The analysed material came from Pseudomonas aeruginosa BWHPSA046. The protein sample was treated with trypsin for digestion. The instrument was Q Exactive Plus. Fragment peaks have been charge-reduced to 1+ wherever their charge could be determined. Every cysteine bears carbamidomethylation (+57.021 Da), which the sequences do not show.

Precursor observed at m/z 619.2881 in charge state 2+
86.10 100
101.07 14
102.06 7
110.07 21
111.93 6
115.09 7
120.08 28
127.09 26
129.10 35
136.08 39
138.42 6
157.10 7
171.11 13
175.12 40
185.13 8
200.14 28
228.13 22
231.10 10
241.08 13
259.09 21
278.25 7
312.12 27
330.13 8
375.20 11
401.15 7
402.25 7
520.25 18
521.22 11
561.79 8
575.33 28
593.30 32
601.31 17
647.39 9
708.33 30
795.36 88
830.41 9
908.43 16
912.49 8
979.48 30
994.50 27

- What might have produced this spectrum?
  EEALSDAFAER
ID confidence: 99%

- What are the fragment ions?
  86.10  imm(L/I)
795.36  y7
175.12  y1
593.30  y5
708.33  y6
979.48  y9
120.08  imm(F)
312.12  b3-H2O
259.09  b2
908.43  y8
241.08  b2-H2O
375.20  y3
231.10  a2
330.13  b3
185.13  AL internal
102.06  a1

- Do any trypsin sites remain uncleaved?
  The peptide contains none.

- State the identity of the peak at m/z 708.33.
  Assignment for m/z 708.33: y6, i.e. the last 6 residues (DAFAER), charge 1+.

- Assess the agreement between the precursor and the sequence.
  Calculated m/z 619.2884 implies an error of -0.5 ppm.